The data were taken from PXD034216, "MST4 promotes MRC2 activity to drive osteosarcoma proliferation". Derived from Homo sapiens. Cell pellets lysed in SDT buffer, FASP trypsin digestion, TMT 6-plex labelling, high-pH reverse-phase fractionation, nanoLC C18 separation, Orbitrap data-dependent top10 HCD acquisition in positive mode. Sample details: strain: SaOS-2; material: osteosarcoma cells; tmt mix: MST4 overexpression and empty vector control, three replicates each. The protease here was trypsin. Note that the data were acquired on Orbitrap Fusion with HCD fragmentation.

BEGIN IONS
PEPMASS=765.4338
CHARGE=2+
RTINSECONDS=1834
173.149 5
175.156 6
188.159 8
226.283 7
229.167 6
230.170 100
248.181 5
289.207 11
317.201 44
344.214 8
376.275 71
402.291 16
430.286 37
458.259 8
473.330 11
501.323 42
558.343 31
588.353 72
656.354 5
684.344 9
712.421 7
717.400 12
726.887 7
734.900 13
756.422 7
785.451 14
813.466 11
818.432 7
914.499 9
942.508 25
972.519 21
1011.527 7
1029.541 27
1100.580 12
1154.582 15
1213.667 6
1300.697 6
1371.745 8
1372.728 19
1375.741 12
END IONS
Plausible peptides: {"[TMT6plex]-SLAGPGTEPDK[TMT6plex]": 0.99}
Molecular formula: C61[13C]8H114N14[15N]2O22
Mass error: +1.8 ppm
Cleavages seen: 8 of 10
Protein match: Dynamin-binding protein (DNMBP, Q6XZF7)
Residues: 562-572
Species: Homo sapiens
Neutral mass: 1528.853 Da
Fragment ions: 230.17 cleaved tag; 588.35 y3; 376.28 y1; 317.20 b1; 501.32 b3; 430.29 b2; 558.34 b4; 1029.54 y8; 942.51 b8; 972.52 y7; 402.29 a2; 1154.58 b10; 717.40 y4; 1100.58 y9; 289.21 a1; 813.47 b7; 473.33 a3; 712.42 b6; 1011.53 y8-H2O; 756.42 prec-H2O^2; 1213.67 y10